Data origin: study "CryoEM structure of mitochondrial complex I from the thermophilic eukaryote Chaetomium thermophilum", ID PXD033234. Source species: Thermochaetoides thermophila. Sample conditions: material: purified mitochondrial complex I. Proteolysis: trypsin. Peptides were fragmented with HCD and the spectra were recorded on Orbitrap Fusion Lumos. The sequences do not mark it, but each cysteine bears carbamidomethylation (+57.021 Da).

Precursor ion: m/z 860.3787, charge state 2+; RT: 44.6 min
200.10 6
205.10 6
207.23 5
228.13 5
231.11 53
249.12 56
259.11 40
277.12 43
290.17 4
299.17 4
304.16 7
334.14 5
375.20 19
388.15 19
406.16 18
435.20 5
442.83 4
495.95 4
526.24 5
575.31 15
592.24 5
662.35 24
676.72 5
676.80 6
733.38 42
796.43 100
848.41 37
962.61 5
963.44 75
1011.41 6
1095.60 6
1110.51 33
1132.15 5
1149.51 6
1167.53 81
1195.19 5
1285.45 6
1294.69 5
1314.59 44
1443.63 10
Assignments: 205.10: int. FG | 249.12: a2+ | 259.11: b2-H2O+ | 277.12: b2+ | 304.16: y2+ | 334.14: int. EFG | 375.20: y3+ | 388.15: b3-H2O+ | 406.16: b3+ | 575.31: y5+ | 592.24: b5-H2O+ | 662.35: y6+ | 733.38: y7+ | 848.41: y8+ | 963.44: y9+ | 1110.51: y10+ | 1149.51: y11-H2O+ | 1167.53: y11+ | 1314.59: y12+ | 1443.63: y13+
Putative peptide: EFEFGFDDASSIAER (confidence 0.99)
Elemental formula: C76H106N18O28
Intensity explained: 71%
Bonds covered: 11 of 14
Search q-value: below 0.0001
Protein's organism: Chaetomium thermophilum
Precursor neutral mass: 1718.743 Da